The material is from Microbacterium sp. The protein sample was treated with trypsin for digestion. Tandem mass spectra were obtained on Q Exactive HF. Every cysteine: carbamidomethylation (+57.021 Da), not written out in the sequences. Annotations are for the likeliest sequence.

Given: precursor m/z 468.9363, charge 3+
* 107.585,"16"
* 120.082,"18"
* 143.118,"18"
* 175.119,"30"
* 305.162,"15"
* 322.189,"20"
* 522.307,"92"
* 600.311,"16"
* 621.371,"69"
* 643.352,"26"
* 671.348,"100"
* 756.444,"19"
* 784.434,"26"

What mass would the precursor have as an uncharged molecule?
1403.787 Da, from (m/z − 1.00728) × 3.

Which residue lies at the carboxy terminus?
Arginine [R].

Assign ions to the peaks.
{"y1": 175.119, "y2": 322.189, "y4": 522.307, "y5": 621.371, "b6": 600.311, "b7": 671.348, "b8": 784.434, "y2-17": 305.162, "a7": 643.352, "imm F": 120.082}

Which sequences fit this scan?
DRSLAGALVSLFR (confidence 99%)

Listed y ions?
y1, y2, y4 and y5.

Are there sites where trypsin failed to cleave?
The peptide has 1, after R2.

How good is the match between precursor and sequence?
A theoretical m/z of 468.9368 puts the error at -1.0 ppm.

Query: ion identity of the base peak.
The peak at m/z 671.348 is b7: the first 7 residues (DRSLAGA), charge 1+.